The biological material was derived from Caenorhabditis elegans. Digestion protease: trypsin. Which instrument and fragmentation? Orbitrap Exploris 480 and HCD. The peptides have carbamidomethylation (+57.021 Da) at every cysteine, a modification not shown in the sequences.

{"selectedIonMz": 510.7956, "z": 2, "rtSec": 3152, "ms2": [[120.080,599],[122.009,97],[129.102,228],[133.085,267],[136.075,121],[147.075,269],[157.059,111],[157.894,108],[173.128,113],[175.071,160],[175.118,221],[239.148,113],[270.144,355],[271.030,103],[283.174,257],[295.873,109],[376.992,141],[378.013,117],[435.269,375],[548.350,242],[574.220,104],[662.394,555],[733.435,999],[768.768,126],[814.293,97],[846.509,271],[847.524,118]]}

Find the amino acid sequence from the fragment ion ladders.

Precursor at m/z 510.7956 and 2+, hence neutral mass 1019.577 Da.

Beginning at water plus a proton (19.018), read the y ions from the C-terminus:
y1 175.118: +156.100 = R
y3 435.269: +260.151 = a gap that may be F + L/I (this step gives no order)
y4 548.350: +113.081 = L/I
y5 662.394: +114.044 = N
y6 733.435: +71.041 = A
y7 846.509: +113.074 = L/I
MH+ - last y ion: 174.07 = maybe S + S

Reading, N- to C-terminus: (174.07 Da)LANL(260.151 Da)R (unresolved stretches are given as masses). Leu and Ile weigh the same, so both are written L.

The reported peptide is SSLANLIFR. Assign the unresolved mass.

174.07 Da is SS, whose residues add up to 174.064.
260.151 Da is IF, whose residues add up to 260.152.
Peptide mass: 1019.576 Da (calculated).

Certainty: 0.99
Assigned peaks:
y6	733.435
immonium F	120.080
y5	662.394
y3	435.269
b3-H2O	270.144
y7	846.509
a2	147.075
y4	548.350
y1	175.118
b2	175.071
b2-H2O	157.059